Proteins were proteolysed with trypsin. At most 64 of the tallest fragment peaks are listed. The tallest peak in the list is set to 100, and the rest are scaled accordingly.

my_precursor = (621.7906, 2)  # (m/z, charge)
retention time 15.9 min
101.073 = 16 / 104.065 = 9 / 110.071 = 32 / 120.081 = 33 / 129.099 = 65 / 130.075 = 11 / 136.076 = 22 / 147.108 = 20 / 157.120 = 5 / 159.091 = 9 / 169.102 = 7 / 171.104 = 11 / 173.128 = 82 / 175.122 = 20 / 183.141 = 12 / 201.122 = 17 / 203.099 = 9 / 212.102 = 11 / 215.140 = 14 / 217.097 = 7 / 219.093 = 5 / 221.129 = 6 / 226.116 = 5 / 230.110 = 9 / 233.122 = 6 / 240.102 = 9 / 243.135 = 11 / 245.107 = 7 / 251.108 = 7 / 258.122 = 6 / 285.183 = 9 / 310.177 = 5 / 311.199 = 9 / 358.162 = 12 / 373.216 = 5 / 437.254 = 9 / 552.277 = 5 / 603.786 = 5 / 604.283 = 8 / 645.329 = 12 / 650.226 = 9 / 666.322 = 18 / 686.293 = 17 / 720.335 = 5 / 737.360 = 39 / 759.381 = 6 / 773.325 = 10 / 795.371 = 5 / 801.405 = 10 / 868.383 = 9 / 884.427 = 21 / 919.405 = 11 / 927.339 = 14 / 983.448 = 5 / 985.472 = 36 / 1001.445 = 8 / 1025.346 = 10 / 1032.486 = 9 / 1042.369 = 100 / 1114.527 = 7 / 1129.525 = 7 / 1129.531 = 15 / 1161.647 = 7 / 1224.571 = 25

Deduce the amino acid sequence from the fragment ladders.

Precursor m/z 621.7906, charge 2+, neutral mass 1241.567 Da.

y ladder as read from the C-terminus, with water plus a proton (19.018) as the base:
y1 175.122: +156.104 = R
y3 437.254: +262.132 = a gap that may be V + Y (this step gives no order)
y4 552.277: +115.023 = D
y5 666.322: +114.045 = N
y6 737.360: +71.038 = A
y7 884.427: +147.067 = F
y8 985.472: +101.045 = T
y9 1114.527: +129.055 = E
Taking the last y ion from MH+ leaves 128.05 = Q

These steps get as far as QETFAND[gap 262.132]R, leaving the gaps open.

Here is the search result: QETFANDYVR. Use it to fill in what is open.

262.132 = YV (calculated 262.132)
Calculated mass 1241.568 Da; observed 1241.567 Da.

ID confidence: 0.99
Peak labels: 101.073 is a1, 120.081 is F immonium, 136.076 is Y immonium, 175.122 is y1, 230.110 is a2, 240.102 is b2-H2O, 437.254 is y3, 552.277 is y4, 666.322 is y5, 720.335 is y6-NH3, 737.360 is y6, 884.427 is y7, 985.472 is y8, 1114.527 is y9